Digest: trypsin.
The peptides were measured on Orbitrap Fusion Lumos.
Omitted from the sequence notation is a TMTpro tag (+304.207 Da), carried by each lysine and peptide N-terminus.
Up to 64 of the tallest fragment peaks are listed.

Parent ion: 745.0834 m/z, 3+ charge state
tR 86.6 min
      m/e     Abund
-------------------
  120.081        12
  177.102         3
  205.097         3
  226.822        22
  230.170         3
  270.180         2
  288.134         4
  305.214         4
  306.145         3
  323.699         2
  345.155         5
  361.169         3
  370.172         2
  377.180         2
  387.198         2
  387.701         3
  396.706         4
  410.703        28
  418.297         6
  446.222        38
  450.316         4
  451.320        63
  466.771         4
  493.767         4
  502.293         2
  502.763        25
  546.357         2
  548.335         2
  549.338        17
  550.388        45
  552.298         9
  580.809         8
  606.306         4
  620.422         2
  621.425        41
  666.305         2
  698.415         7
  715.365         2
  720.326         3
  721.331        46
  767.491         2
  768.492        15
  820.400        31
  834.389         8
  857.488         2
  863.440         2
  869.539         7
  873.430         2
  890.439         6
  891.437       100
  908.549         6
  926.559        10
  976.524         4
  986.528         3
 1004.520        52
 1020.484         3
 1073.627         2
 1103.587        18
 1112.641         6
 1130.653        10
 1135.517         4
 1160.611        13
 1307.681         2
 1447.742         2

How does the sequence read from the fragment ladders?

Precursor: m/z 745.0834; charge: 3+; neutral mass: 2232.228 Da.

From a start of water plus a proton (19.018), the y ions read from the C-terminal end:
y1 451.320: +432.302 = K(+304.21)
y2 550.388: +99.068 = V
y3 621.425: +71.037 = A
y4 768.492: +147.067 = F
y5 869.539: +101.047 = T
y6 926.559: +57.020 = G
y7 1073.627: +147.068 = F
y8 1130.653: +57.026 = G
What is left from the last y ion to MH+: 1102.58 = an unresolved gap

b series, read from the N-terminus, starting from a proton (1.007):
b(n) 606.306: +605.299 = a gap consistent with D + W, after taking off the terminal +304.21
b(n) 721.331: +115.025 = D
b(n) 820.400: +99.069 = V
b(n) 891.437: +71.037 = A
b(n) 1004.520: +113.083 = L/I
b(n) 1103.587: +99.067 = V
b(n) 1160.611: +57.024 = G
b(n) 1307.681: +147.070 = F

What the steps support is [605.299]DVALVGFGTFAVK; they leave the rest open. Each L may be isoleucine.

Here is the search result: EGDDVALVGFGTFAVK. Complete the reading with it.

605.299 Da is (+304.21)-EGD, whose residues add up to 605.298.
The peptide's calculated mass is 2232.229 Da.

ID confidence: almost certain, 99%
Matched peaks: 120.08 imm. F, 177.10 internal-GF-CO, 205.10 internal-GF, 270.18 internal-LVG, 288.13 internal-FGT-H2O, 305.21 intact tag, 306.15 internal-FGT, 377.18 internal-GTFA, 451.32 y1, 550.39 y2, 606.31 b3, 621.43 y3, 698.42 y11-H2O^2, 721.33 b4, 768.49 y4, 820.40 b5, 863.44 a6, 869.54 y5, 873.43 b6-H2O, 891.44 b6, 908.55 y6-H2O, 926.56 y6, 976.52 a7, 1004.52 b7, 1073.63 y7, 1103.59 b8, 1112.64 y8-H2O, 1130.65 y8, 1160.61 b9, 1307.68 b10, 1447.74 b12-H2O
Probably mixed in: IMPPNEIDSVWFNPDR [z=3] - 387.20 y3, 549.34 b2, 834.39 y6, 857.49 b5, 986.53 b6, 1020.48 y8, 1135.52 y9